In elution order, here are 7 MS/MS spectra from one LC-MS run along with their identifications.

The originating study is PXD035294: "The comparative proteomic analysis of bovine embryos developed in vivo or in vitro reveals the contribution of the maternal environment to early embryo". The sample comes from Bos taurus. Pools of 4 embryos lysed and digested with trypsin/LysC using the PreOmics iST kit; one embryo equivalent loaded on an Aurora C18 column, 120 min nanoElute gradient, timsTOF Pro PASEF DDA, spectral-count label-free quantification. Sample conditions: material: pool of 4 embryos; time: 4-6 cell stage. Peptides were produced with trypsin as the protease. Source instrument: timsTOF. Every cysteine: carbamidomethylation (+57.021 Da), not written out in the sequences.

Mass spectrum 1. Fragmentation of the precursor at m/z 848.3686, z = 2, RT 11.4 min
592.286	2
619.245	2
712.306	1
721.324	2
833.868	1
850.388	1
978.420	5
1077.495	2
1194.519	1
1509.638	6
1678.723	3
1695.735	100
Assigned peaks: 592.286: y(4), 721.324: y(5), 850.388: y(6), 978.420: y(7), 1077.495: y(8), 1509.638: y(12), 619.245: b(6), 1695.735: precursor
Putative IDs:
1. SVSETDVQEECREK - fairly high, 90%
Matched intensity: 95%; Cleavages seen: 6 of 13; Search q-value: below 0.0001; Protein: Nuclear autoantigenic sperm protein (NASP, Q2T9P4); Residues the ladder does not order: S1-V2, S3-D6, C11-K14

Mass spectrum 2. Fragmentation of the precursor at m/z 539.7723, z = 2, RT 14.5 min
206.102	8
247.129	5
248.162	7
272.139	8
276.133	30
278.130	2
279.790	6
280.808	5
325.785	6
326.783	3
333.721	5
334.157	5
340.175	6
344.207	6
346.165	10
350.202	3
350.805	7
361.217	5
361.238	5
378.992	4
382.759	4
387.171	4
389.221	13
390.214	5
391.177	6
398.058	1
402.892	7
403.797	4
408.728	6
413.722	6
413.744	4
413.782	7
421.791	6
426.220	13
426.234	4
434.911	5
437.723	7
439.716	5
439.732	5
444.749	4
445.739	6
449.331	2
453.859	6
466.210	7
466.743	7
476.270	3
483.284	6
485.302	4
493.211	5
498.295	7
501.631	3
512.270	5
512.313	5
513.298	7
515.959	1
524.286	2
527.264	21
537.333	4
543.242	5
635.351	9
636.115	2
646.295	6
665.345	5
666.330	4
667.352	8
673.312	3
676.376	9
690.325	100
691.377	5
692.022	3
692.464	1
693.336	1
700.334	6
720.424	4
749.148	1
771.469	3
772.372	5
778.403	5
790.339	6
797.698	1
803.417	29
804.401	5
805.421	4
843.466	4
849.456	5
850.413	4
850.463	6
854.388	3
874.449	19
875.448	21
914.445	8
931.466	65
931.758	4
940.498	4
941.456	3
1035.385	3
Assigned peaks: 426.220: y(3), 527.264: y(4), 690.325: y(5), 803.417: y(6), 874.449: y(7), 437.723: y(7)(2+), 931.466: y(8), 276.133: b(3), 389.221: b(4), 272.139: y(2)-NH3, 673.312: y(5)-NH3, 914.445: y(8)-NH3, 772.372: b(7)-H2O, 875.448: y(7) isotope
Putative IDs:
1. FGALYTHNR - high, 99%
Matched intensity: 47%; Cleavages seen: 6 of 8; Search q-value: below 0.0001; Protein: 1-aminocyclopropane-1-carboxylate synthase homolog (inactive) like (ACCSL, A0AAA9T1J8); Residues the ladder does not order: H7-R9

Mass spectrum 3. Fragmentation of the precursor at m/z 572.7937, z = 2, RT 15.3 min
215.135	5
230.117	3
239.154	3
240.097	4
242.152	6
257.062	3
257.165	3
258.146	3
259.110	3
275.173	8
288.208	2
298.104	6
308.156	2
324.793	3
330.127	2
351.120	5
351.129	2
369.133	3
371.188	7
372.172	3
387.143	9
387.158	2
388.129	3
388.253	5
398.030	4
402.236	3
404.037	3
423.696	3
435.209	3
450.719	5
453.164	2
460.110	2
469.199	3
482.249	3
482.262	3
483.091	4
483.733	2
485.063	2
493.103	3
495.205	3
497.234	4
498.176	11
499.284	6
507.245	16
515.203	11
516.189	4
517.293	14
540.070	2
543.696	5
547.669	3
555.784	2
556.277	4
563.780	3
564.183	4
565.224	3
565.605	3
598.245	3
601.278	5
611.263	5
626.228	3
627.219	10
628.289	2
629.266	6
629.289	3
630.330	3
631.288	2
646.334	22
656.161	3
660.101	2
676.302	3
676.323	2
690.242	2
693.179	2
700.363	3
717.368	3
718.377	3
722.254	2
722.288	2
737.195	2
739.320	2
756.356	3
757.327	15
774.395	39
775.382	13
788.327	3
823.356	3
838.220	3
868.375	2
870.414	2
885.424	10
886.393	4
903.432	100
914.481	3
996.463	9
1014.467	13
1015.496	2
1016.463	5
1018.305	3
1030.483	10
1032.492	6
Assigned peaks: 275.173: y(2), 388.253: y(3), 517.293: y(4), 646.334: y(5), 717.368: y(6), 774.395: y(7), 903.432: y(8), 242.152: b(2), 371.188: b(3), 628.289: b(6), 757.327: b(7), 870.414: b(8), 258.146: y(2)-NH3, 499.284: y(4)-H2O, 885.424: y(8)-H2O, 886.393: y(8)-NH3, 1014.467: y(9)-NH3, 507.245: y(9)-H2O(2+), 611.263: b(6)-NH3, 739.320: b(7)-H2O, 563.780: precursor-H2O(2+), 330.127: int. AEE, 372.172: int. EEL
Putative IDs:
1. IQEGAEELQK - high, 99%
Matched intensity: 50%; Cleavages seen: 7 of 9; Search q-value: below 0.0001; Protein: ADP-ribosylation factor 4 (ARF4, Q3SZF2); Residues the ladder does not order: I1-Q2, Q9-K10

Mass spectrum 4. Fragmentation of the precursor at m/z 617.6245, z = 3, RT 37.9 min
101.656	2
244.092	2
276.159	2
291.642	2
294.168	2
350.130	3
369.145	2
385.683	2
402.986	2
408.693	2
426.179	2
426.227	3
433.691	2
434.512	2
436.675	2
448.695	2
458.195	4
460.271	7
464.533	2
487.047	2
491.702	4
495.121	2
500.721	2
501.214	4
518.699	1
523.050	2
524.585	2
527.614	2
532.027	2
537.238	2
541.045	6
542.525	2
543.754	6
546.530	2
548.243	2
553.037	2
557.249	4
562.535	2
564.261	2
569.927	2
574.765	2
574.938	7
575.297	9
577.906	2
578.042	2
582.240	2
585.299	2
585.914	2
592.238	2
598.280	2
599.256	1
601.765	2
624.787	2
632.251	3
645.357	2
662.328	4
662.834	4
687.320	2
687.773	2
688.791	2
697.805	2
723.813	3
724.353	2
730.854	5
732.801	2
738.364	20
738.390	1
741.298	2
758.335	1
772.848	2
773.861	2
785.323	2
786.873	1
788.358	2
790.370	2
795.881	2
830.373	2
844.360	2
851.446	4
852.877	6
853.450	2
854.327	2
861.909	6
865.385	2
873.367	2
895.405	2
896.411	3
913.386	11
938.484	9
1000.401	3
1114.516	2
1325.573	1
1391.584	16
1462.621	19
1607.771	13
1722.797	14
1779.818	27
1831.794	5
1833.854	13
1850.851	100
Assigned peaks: 276.159: y(2), 460.271: y(4), 575.297: y(5), 738.364: y(6), 851.446: y(7), 426.227: y(7)(2+), 938.484: y(8), 662.328: y(11)(2+), 730.854: y(12)(2+), 1607.771: y(13), 1722.797: y(14), 861.909: y(14)(2+), 574.938: y(14)(3+), 1779.818: y(15), 244.092: b(3), 913.386: b(8), 1000.401: b(9), 500.721: b(9)(2+), 557.249: b(10)(2+), 1391.584: b(12), 1462.621: b(13), 788.358: b(14)(2+), 852.877: b(15)(2+), 795.881: y(13)-NH3(2+), 491.702: b(9)-H2O(2+), 548.243: b(10)-H2O(2+), 687.773: b(12)-NH3(2+), 844.360: b(15)-NH3(2+), 1850.851: precursor, 294.168: int. HR, 350.130: int. YDA, 662.834: y(11)(2+) isotope
Putative IDs:
1. AGDFHRNDSIYDALEK - high, 99%
Matched intensity: 66%; Cleavages seen: 13 of 15; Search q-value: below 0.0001; Protein: Bis(5'-adenosyl)-triphosphatase (FHIT, Q1KZG4); Residues the ladder does not order: R6-D8

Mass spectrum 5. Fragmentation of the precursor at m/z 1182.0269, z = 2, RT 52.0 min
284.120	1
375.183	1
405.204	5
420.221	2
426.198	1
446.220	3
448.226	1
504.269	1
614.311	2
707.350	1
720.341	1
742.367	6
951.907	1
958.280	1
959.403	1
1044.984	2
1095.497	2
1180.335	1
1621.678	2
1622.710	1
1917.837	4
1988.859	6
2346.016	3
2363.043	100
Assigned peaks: 405.204: y(3), 504.269: y(4), 720.341: y(6), 1621.678: y(14), 1917.837: y(17), 959.403: y(17)(2+), 1988.859: y(18), 375.183: b(4), 446.220: b(5), 614.311: b(7), 742.367: b(8), 1095.497: b(12)-NH3, 2363.043: precursor
Putative IDs:
1. SSTVAPAQPDGTESEWTDVETR - fairly high, 90%
Matched intensity: 90%; Cleavages seen: 7 of 21; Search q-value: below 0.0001; Protein: Kinesin-like protein (KIF23, A5D7N6); Residues the ladder does not order: S1-V4, P6-A7, P9-W16, T17-D18, E20-R22

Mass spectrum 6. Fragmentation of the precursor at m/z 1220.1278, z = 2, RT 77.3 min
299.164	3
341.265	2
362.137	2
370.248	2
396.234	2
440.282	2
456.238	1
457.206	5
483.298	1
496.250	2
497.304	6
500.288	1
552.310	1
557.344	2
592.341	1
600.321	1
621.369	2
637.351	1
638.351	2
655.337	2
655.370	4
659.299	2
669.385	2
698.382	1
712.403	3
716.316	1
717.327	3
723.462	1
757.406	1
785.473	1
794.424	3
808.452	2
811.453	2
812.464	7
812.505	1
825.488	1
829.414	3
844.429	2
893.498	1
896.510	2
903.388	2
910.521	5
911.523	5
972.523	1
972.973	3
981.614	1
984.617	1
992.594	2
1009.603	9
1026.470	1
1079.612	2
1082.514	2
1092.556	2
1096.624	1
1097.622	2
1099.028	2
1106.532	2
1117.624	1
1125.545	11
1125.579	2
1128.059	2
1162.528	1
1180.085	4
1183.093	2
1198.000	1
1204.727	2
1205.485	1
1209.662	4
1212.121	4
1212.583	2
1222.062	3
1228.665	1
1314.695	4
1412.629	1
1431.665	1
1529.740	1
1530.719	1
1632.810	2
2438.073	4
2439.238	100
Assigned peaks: 457.206: y(3), 659.299: y(5), 716.316: y(6), 829.414: y(7), 1125.545: y(10), 1212.583: y(11), 1529.740: y(14), 1092.556: y(21)(2+), 1128.059: y(22)(2+), 497.304: b(5), 655.370: b(7), 712.403: b(8), 811.453: b(9), 910.521: b(10), 1009.603: b(11), 1096.624: b(12), 1314.695: b(14), 1412.629: y(13)-H2O, 637.351: b(7)-H2O, 638.351: b(7)-NH3, 794.424: b(9)-NH3, 893.498: b(10)-NH3, 1079.612: b(12)-NH3, 1209.662: b(13)-H2O, 2439.238: precursor, 911.523: b(10) isotope
Putative IDs:
1. IAALQSAGVVVSMSPAQLGTTM[Oxidation]YK - high, 99%
Matched intensity: 64%; Cleavages seen: 15 of 23; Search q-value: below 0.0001; Protein: Succinate--CoA ligase [ADP/GDP-forming] subunit alpha, mitochondrial (SUCLG1, Q58DR8); Residues the ladder does not order: I1-A2, L4-Q5, S6-A7, P15-Q17, M22-K24

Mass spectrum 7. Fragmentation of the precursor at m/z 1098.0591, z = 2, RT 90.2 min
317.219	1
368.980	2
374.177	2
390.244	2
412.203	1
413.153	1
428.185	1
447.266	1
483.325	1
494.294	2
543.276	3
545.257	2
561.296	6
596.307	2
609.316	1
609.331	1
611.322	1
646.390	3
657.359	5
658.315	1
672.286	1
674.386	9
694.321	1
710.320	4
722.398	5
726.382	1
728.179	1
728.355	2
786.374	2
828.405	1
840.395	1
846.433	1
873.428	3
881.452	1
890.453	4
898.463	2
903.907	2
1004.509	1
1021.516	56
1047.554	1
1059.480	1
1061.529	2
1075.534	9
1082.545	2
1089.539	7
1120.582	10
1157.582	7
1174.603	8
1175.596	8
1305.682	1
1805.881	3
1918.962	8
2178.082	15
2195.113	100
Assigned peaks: 609.331: y(5), 722.398: y(6), 1021.516: y(9), 1120.582: y(10), 596.307: y(11)(2+), 1305.682: y(12), 1805.881: y(17), 1918.962: y(18), 390.244: b(3), 447.266: b(4), 561.296: b(5), 674.386: b(6), 890.453: b(8), 1004.509: b(9), 1075.534: b(10), 1174.603: b(11), 657.359: b(6)-NH3, 873.428: b(8)-NH3, 1157.582: b(11)-NH3, 646.390: a(6), 1089.539: precursor-NH3(2+), 2195.113: precursor, 1175.596: b(11) isotope
Putative IDs:
1. LYIGNLSENAVPSDLESVFK - high, 99%
Matched intensity: 81%; Cleavages seen: 11 of 19; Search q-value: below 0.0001; Protein: Insulin like growth factor 2 mRNA binding protein 3 (IGF2BP3, A0AAA9S0Y0); Residues the ladder does not order: L1-Y2, S7-E8, P12-D14, E16-K20